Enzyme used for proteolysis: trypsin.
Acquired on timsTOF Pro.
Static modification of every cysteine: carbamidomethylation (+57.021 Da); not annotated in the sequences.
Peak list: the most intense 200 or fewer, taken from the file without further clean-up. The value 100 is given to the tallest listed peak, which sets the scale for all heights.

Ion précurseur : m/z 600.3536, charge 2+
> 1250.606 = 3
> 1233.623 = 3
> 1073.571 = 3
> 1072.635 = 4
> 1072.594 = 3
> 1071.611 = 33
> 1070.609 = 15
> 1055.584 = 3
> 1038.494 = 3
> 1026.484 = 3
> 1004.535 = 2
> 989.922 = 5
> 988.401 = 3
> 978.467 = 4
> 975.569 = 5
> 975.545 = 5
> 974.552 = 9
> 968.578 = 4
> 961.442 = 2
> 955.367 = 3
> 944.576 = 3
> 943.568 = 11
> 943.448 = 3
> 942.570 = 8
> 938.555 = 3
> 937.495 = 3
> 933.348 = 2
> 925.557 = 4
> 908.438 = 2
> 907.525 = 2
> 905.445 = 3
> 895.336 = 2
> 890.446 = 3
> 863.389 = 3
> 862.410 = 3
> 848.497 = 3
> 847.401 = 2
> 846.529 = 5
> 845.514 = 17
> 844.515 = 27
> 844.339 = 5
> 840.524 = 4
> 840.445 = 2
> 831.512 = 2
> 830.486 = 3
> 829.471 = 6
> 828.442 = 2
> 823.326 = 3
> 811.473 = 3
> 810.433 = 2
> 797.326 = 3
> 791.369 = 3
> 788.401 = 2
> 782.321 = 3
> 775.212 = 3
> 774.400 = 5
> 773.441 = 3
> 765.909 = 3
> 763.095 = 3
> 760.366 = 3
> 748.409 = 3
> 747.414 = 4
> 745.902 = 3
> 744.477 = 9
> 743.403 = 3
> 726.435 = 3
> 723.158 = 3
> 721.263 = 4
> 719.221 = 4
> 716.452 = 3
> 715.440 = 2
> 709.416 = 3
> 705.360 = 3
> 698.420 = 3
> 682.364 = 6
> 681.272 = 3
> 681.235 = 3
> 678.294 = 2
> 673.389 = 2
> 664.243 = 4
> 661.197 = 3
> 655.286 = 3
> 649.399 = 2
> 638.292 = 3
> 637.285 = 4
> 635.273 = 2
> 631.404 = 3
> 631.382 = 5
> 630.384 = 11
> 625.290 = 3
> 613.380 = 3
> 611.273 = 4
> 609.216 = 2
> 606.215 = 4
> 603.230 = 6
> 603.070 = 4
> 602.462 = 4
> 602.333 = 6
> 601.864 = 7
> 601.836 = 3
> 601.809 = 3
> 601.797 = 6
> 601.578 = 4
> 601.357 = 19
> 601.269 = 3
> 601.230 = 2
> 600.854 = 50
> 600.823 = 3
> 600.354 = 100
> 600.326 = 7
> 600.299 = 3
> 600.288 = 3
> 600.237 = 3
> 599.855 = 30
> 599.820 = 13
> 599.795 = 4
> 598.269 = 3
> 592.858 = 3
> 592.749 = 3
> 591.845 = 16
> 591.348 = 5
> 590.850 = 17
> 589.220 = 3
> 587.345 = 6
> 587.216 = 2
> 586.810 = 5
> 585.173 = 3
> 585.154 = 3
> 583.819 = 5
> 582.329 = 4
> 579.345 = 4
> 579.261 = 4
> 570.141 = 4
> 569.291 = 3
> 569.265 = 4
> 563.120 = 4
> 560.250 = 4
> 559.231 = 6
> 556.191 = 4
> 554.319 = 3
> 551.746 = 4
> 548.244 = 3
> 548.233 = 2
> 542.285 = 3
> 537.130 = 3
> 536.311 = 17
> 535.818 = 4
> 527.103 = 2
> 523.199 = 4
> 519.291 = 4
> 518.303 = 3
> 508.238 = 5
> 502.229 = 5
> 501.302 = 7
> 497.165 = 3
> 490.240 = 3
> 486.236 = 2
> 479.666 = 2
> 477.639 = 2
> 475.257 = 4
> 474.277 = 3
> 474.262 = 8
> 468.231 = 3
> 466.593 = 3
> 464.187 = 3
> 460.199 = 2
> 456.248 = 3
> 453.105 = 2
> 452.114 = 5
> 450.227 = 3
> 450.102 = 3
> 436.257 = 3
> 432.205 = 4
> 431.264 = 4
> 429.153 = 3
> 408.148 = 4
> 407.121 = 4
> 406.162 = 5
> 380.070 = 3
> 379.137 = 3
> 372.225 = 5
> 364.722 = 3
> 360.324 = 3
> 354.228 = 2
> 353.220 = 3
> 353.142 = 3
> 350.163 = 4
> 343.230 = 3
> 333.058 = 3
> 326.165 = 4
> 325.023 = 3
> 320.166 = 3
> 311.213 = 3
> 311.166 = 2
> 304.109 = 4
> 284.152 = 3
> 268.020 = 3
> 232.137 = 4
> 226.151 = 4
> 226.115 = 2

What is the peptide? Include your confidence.
KELNKILEGR (confidence 95%)

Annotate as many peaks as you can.
232.137 is y2, 343.230 is a3, 353.220 is b3-H2O, 456.248 is y4-H2O, 474.262 is y4, 536.311 is y9++, 587.345 is y5, 591.845 is precursor-NH3++, 600.354 is precursor++, 600.854 is precursor++ iso1, 601.357 is precursor++ iso2, 698.420 is y6-NH3, 709.416 is b6-NH3, 715.440 is y6, 726.435 is b6, 811.473 is y7-H2O, 829.471 is y7, 925.557 is y8-NH3, 942.570 is y8, 968.578 is b8, 1071.611 is y9